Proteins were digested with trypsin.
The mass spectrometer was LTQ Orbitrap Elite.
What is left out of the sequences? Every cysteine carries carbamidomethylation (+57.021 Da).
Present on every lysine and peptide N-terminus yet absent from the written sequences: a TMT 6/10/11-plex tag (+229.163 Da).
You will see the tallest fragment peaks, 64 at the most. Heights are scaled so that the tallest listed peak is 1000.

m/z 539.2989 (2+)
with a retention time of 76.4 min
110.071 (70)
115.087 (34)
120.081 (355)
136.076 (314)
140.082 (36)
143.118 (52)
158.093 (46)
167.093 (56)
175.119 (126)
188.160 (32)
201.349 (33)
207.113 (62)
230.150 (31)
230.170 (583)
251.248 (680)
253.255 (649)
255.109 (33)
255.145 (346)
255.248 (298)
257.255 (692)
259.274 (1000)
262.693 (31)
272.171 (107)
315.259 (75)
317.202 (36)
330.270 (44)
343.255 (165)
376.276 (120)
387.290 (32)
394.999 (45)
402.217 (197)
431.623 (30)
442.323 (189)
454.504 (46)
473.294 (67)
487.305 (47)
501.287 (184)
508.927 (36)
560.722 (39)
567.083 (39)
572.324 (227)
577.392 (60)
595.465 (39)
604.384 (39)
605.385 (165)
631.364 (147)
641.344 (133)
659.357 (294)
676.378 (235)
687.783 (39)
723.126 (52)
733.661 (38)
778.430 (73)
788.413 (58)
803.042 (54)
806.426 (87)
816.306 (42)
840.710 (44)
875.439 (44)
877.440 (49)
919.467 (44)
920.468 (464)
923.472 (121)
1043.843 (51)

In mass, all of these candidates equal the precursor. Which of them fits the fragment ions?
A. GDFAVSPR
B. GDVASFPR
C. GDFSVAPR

B: GDVASFPR.

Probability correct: 98%
Explained peaks:
Imm-F: 120.081
y1-NH3: 158.093
y1: 175.119
whole tag: 230.170
y2-NH3: 255.145
y2: 272.171
b2: 402.217
a3: 473.294
b3: 501.287
b4: 572.324
a5: 631.364
b5-H2O: 641.344
b5: 659.357
y6: 676.378
a6: 778.430
b6-H2O: 788.413
b6: 806.426